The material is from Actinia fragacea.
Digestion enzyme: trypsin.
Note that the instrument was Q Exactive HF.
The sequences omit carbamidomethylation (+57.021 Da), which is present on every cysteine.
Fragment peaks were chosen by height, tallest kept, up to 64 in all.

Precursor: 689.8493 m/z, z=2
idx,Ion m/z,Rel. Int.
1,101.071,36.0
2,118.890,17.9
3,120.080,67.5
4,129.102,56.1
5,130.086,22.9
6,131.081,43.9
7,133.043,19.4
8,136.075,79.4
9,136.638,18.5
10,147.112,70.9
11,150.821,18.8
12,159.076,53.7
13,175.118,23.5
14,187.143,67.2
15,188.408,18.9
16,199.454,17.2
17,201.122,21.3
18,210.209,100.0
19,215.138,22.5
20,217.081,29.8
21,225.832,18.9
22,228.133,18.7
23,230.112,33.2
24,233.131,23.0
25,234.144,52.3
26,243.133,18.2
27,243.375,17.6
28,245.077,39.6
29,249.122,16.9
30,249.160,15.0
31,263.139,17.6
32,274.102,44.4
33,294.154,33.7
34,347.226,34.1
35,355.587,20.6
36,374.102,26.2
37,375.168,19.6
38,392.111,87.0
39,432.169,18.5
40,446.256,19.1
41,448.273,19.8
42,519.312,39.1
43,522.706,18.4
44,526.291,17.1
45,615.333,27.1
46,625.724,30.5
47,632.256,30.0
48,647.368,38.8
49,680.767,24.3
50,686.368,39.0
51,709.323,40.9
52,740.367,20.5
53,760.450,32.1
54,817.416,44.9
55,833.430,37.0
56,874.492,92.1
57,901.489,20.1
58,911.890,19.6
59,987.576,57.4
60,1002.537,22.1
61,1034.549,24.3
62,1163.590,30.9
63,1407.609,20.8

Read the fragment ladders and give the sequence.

For the precursor at m/z 689.8493 in charge state 2+, the neutral mass is 1377.684 Da.

y ions, from the C-terminus, starting at water plus a proton (19.018):
y1 147.112: +128.094 = K
y2 234.144: +87.032 = S
y3 347.226: +113.082 = L/I
y4 448.273: +101.047 = T
y5 519.312: +71.039 = A
y6 647.368: +128.056 = Q
y7 760.450: +113.082 = L/I
y8 874.492: +114.042 = N
y9 987.576: +113.084 = L/I
Final y -> MH+: 391.12 = a gap that this step does not resolve

Take a proton (1.007) as the start and read the b series from the N-terminus:
b2 245.077: +244.070 = maybe D + E, or M(+15.99) + P; order not shown
b3 392.111: +147.034 = M(+15.99)

That gives [gap 244.070]M(ox)LNLQATLSK; these steps do not settle the rest. I and L are not distinguished.

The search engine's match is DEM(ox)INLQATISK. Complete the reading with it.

- DE: calculated 244.070, observed 244.070
The peptide's calculated mass is 1377.681 Da.

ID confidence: 99%
Assignments: imm(Q) 101.071 | y1-H2O 129.102 | y1-NH3 130.086 | y1 147.112 | a2 217.081 | y2 234.144 | b2 245.077 | y3 347.226 | b3-H2O 374.102 | M(ox)IN internal 375.168 | b3 392.111 | y4 448.273 | y5 519.312 | y6 647.368 | y7 760.450 | y8 874.492 | y9 987.576